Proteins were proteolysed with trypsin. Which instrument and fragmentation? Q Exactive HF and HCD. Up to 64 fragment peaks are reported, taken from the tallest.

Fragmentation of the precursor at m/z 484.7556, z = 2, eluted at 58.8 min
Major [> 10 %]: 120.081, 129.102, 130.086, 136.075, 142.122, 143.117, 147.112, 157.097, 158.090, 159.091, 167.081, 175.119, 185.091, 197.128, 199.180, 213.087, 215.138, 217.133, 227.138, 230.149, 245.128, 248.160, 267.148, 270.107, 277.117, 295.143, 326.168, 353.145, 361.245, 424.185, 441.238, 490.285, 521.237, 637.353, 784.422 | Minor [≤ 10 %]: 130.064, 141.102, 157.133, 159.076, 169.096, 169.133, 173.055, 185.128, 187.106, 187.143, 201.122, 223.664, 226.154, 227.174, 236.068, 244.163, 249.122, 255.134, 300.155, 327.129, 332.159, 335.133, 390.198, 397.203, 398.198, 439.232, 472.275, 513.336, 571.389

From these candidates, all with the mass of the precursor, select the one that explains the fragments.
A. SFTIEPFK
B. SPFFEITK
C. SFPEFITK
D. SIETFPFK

Option B. Tally of matched b and y ions: 2 for A, 9 for B, 6 for C and 3 for D.

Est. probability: 0.99
Fragment ions: 120.081 [immonium F]; 129.102 [y(1)-18]; 130.086 [y(1)-17]; 147.112 [y(1)]; 157.097 [a(2)]; 167.081 [b(2)-18]; 185.091 [b(2)]; 187.143 [int. IT-28]; 197.128 [int. IT-18]; 215.138 [int. IT]; 217.133 [int. PF-28]; 230.149 [y(2)-18]; 245.128 [int. PF]; 248.160 [y(2)]; 249.122 [int. FE-28]; 267.148 [int. FF-28]; 277.117 [int. FE]; 295.143 [int. FF]; 332.159 [b(3)]; 361.245 [y(3)]; 390.198 [int. FEI]; 424.185 [int. FFE]; 441.238 [y(7)^2]; 472.275 [y(4)-18]; 490.285 [y(4)]; 521.237 [int. PFFE]; 637.353 [y(5)]; 784.422 [y(6)]